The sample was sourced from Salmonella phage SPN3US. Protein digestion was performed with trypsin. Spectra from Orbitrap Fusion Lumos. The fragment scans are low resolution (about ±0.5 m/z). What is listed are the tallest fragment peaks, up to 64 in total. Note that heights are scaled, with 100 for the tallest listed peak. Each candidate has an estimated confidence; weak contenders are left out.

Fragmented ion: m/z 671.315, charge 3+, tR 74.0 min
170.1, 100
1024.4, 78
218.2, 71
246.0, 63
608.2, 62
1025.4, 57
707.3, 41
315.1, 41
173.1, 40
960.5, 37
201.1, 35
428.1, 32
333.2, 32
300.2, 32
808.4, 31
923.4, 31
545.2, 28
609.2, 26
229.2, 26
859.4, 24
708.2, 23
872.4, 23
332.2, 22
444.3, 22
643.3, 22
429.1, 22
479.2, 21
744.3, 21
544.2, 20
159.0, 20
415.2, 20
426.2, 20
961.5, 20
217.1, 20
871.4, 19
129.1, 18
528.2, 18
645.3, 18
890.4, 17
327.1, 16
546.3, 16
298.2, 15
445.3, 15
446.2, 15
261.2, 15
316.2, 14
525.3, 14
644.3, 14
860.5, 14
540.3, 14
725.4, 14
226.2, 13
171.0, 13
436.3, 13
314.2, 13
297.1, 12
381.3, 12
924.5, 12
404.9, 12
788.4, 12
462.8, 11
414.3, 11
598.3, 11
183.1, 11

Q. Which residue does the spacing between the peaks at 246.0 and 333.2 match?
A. The step is 87.2; serine (S) has residue mass 87.0 and matches it.

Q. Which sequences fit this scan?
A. NMSIVENTVTDTVEM[Oxidation]ANK
Confidence: 0.99

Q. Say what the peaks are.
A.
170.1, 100 ?
1024.4, 78 y9+
218.2, 71 a2+
246.0, 63 b2+
608.2, 62 y5+
1025.4, 57 y9+ isotope
707.3, 41 y6+
315.1, 41 b3-H2O+ or y3-NH3+
173.1, 40 ?
960.5, 37 ?
201.1, 35 ?
428.1, 32 ?
333.2, 32 b3+
300.2, 32 ?
808.4, 31 y7+
923.4, 31 y8+
545.2, 28 b5+
609.2, 26 y5+ isotope
229.2, 26 ?
859.4, 24 ?
708.2, 23 y6+ isotope
872.4, 23 b8-NH3+
332.2, 22 y3+
444.3, 22 ?
643.3, 22 ?
429.1, 22 ?
479.2, 21 y4+
744.3, 21 ?
544.2, 20 ?
159.0, 20 ?
415.2, 20 ?
426.2, 20 ?
961.5, 20 ?
217.1, 20 ?
871.4, 19 b8-H2O+
129.1, 18 y1-H2O+
528.2, 18 b5-NH3+
645.3, 18 ?
890.4, 17 ?
327.1, 16 ?
546.3, 16 ?
298.2, 15 ?
445.3, 15 ?
446.2, 15 ?
261.2, 15 y2+
316.2, 14 ?
525.3, 14 ?
644.3, 14 ?
860.5, 14 ?
540.3, 14 ?
725.4, 14 ?
226.2, 13 ?
171.0, 13 ?
436.3, 13 ?
314.2, 13 y3-H2O+
297.1, 12 ?
381.3, 12 ?
924.5, 12 y8+ isotope
404.9, 12 ?
788.4, 12 b7+
462.8, 11 ?
414.3, 11 ?
598.3, 11 ?
183.1, 11 ?

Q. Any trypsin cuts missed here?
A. None present.

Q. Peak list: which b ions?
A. b2, b3, b5 and b7.

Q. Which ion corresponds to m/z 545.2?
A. The m/z 545.2 peak is b5+, meaning the first 5 residues (NMSIV), charge 1+.

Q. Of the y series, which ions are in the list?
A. y2, y3, y4, y5, y6, y7, y8 and y9.